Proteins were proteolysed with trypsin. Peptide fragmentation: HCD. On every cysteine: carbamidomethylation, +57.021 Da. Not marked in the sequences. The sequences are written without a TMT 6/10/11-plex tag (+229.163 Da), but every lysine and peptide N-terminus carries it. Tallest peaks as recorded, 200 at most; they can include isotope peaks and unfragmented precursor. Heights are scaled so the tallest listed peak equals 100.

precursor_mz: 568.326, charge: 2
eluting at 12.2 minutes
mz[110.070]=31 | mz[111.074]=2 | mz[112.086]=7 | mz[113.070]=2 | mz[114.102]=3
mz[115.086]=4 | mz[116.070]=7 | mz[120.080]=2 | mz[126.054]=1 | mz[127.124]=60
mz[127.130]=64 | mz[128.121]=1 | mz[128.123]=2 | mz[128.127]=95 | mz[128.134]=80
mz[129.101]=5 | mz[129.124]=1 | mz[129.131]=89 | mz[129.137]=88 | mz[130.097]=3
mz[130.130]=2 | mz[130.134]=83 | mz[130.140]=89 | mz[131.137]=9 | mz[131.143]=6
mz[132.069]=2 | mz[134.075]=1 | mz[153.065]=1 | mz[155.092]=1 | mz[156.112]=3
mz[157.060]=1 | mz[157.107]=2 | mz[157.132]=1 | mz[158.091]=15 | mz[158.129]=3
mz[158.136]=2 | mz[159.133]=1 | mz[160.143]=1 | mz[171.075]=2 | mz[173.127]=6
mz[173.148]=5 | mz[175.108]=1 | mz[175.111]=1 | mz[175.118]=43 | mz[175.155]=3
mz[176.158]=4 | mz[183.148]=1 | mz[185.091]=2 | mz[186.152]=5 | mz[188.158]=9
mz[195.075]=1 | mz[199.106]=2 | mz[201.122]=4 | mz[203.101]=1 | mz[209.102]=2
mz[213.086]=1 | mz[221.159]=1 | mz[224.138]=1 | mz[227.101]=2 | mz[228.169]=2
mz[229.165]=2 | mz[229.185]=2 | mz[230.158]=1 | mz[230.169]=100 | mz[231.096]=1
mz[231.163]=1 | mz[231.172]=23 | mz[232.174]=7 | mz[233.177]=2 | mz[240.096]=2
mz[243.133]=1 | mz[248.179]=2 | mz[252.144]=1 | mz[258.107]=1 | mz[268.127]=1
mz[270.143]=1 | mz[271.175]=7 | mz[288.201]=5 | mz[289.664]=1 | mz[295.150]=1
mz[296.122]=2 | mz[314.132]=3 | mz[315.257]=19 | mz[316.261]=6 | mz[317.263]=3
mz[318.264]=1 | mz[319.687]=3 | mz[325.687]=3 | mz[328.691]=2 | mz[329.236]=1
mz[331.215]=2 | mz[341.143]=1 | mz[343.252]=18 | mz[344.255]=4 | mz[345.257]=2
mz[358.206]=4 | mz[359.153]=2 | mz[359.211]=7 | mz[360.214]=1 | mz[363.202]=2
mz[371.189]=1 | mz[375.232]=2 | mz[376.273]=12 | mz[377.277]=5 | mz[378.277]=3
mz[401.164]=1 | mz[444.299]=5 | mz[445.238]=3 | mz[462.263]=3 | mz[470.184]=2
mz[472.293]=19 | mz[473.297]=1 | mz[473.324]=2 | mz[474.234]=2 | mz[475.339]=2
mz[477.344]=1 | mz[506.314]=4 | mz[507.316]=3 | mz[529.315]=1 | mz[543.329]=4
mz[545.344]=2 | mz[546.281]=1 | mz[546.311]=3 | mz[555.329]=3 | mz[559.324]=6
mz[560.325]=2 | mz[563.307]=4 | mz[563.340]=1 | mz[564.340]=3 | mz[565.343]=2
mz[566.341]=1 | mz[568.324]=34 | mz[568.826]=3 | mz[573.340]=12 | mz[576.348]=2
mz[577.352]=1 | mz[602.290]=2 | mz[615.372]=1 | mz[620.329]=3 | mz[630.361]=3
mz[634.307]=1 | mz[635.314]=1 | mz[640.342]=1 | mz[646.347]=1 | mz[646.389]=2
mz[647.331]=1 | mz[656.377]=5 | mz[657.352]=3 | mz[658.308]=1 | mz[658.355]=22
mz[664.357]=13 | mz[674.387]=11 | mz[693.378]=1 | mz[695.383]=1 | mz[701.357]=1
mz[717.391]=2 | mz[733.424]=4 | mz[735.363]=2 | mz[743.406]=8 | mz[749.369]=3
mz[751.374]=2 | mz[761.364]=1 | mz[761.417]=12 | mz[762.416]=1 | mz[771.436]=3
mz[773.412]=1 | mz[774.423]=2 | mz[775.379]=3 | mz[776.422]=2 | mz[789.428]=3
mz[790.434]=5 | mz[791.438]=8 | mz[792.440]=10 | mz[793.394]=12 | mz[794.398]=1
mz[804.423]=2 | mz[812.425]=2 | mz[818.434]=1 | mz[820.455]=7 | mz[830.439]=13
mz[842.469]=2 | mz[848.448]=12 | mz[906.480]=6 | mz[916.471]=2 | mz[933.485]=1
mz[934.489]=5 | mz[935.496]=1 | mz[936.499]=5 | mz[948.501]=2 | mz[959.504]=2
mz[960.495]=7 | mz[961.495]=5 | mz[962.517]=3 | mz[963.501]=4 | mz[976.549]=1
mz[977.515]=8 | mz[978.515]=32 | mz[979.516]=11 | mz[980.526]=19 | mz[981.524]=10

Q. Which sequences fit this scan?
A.
1. IETTSSLR, 99%

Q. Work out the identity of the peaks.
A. 175.118 -> y1, 288.201 -> y2, 375.232 -> y3, 462.263 -> y4, 563.307 -> y5, 664.357 -> y6, 793.394 -> y7, 343.252 -> b1, 472.293 -> b2, 573.340 -> b3, 674.387 -> b4, 761.417 -> b5, 848.448 -> b6, 157.107 -> y1-H2O, 158.091 -> y1-NH3, 271.175 -> y2-NH3, 358.206 -> y3-NH3, 445.238 -> y4-NH3, 546.281 -> y5-NH3, 646.347 -> y6-H2O, 647.331 -> y6-NH3, 555.329 -> b3-H2O, 656.377 -> b4-H2O, 743.406 -> b5-H2O, 830.439 -> b6-H2O, 315.257 -> a1, 444.299 -> a2, 545.344 -> a3, 646.389 -> a4, 733.424 -> a5, 820.455 -> a6, 559.324 -> precursor-H2O^2, 568.324 -> precursor^2, 112.086 -> imm R-NH3, 230.169 -> cleaved tag, 127.124 -> reporter ion, 127.130 -> reporter ion, 128.121 -> reporter ion, 128.123 -> reporter ion, 128.127 -> reporter ion, 128.134 -> reporter ion, 129.124 -> reporter ion, 129.131 -> reporter ion, 129.137 -> reporter ion, 130.130 -> reporter ion, 130.134 -> reporter ion, 130.140 -> reporter ion, 131.137 -> reporter ion, 131.143 -> reporter ion, 231.172 -> cleaved tag iso1, 232.174 -> cleaved tag iso2, 233.177 -> cleaved tag iso3, 316.261 -> a1 iso1, 317.263 -> a1 iso2, 318.264 -> a1 iso3, 344.255 -> b1 iso1, 345.257 -> b1 iso2, 473.297 -> b2 iso1, 568.826 -> precursor^2 iso1, 762.416 -> b5 iso1, 794.398 -> y7 iso1